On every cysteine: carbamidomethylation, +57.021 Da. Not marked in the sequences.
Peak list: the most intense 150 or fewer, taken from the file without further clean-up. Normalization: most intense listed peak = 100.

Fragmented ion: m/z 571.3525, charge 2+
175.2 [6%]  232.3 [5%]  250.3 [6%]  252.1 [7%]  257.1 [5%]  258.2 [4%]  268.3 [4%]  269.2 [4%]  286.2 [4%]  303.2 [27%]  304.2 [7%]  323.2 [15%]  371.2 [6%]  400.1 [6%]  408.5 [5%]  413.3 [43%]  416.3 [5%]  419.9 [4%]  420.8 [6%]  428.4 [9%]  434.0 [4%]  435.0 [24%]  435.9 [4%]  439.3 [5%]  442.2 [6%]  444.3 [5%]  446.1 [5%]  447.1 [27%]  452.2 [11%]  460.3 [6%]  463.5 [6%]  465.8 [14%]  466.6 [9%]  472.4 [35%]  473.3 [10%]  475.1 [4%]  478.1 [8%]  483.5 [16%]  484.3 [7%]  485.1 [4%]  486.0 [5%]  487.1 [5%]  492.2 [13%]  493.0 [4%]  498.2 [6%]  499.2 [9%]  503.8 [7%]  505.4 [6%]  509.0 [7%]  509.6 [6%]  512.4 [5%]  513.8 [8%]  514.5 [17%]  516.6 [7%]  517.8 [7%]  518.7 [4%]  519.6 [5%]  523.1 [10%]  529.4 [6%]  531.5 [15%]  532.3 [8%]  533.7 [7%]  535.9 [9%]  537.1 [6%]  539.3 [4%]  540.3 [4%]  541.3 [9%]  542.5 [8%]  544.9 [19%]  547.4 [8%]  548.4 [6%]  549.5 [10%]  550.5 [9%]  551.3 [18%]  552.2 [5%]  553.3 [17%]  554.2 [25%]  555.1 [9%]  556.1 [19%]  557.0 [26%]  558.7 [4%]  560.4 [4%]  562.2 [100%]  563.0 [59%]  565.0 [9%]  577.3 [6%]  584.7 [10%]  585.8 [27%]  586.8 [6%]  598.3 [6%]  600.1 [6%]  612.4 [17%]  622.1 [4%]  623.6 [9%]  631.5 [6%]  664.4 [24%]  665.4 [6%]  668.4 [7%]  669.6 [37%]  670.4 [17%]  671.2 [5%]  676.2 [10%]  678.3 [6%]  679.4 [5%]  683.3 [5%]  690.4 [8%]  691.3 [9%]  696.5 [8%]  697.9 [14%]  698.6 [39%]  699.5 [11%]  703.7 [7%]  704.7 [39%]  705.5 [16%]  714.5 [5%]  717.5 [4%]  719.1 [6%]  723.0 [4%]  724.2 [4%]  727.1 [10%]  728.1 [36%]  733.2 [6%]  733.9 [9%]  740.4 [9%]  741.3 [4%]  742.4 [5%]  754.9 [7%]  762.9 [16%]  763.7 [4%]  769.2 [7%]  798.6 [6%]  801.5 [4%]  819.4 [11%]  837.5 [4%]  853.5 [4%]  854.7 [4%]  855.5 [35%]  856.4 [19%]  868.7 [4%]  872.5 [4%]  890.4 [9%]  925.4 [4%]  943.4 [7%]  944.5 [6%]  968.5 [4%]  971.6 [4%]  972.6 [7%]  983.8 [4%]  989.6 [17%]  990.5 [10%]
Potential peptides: {"GTQGK(+6)IVEAVK(+6)": "99%"}
Molecular formula: C37[13C]12H88N14O16
Calculated monoisotopic mass: 1140.6905 Da
Error: -0.1 ppm
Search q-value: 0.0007
Residues the ladder does not order: G1-Q3
Marked peaks: 562.2 precursor-H2O 2+, 855.5 y_8, 664.4 y_6, 856.4 y_8 M+1, 551.3 y_5, 989.6 b_10, 323.2 y_3, 819.4 b_8, 452.2 y_4, 990.5 b_10 M+1, 890.4 b_9, 428.4 y_8 2+, 478.1 b_5, 690.4 b_7, 252.1 y_2, 460.3 b_5-H2O, 798.6 y_7, 665.4 y_6 M+1, 552.2 y_5 M+1, 872.5 b_9-H2O, 971.6 b_10-H2O, 801.5 b_8-H2O

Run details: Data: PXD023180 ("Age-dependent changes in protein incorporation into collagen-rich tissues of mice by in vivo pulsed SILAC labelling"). The sample was prepared from Mus musculus. Conditions of this sample: treatment: pulsed SILAC heavy lysine diet. Proteins were cut into peptides with trypsin. Fragmented by CID. Fragment tolerance: 0.5 m/z.